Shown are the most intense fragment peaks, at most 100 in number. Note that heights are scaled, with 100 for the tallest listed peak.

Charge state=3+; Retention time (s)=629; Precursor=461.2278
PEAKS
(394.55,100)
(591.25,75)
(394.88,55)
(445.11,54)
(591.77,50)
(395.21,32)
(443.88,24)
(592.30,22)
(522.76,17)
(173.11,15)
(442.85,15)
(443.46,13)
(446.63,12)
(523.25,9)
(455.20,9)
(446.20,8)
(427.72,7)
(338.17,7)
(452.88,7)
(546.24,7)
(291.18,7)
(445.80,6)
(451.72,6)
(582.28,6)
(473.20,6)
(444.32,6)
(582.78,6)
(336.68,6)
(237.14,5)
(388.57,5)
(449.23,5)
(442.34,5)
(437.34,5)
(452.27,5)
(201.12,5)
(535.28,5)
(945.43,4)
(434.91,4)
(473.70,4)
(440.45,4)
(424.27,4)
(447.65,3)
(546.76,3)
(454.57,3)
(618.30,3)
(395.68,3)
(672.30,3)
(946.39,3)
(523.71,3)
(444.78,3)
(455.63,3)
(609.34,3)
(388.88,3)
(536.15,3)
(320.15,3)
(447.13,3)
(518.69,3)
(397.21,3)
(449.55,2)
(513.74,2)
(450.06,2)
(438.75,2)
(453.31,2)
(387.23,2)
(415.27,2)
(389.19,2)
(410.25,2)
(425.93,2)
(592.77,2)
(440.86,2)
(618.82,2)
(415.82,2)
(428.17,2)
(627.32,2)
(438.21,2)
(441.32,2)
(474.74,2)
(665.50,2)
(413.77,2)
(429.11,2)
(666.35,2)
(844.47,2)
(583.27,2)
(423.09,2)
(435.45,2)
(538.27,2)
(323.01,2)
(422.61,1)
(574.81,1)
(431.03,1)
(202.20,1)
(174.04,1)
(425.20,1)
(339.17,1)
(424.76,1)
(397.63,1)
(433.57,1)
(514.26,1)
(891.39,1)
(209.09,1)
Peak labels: {"a2": 173.11, "b2": 201.12, "y3": 291.18, "y6^2": 336.68, "b3": 338.17, "y7^2": 387.23, "y11^3": 394.55, "b8^2": 424.27, "b4": 437.34, "b4 iso1": 438.21, "prec-18^3": 455.20, "y9^2": 473.20, "y10^2": 522.76, "y5": 535.28, "y11^2": 591.25, "b6": 609.34, "b12^2": 618.30, "y6": 672.30, "y9": 945.43, "y9 iso1": 946.39}
Interpretation: TVHVTATHEDGSK
Reliability: 0.99
Modified residues: none
Molecular formula: C57H92N18O22
Error: -1.3 ppm
Bonds covered: 8 of 12
Protein match: Aconitate hydratase (Blon_0932, B7GQF2)
Residues: 854-866
Protein's organism: Bifidobacterium longum
Order not shown by the fragments: T1-V2, T5-A6, E9-D10, G11-S12

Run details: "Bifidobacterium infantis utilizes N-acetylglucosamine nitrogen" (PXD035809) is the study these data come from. Species listed for the study: Bifidobacterium longum subsp. infantis and Bifidobacterium longum subsp. infantis ATCC 15697 = JCM 1222 = DSM 20088. Experimental condition: strain: ATCC 15697 (UMA 272); material: cells; medium: modified MRS with L-cysteine 0.03% only; time: mid-exponential phase. Protein digestion was performed with trypsin. Tandem mass spectra were obtained on Orbitrap Fusion. Fragment masses are of low resolution, good to about 0.5 m/z.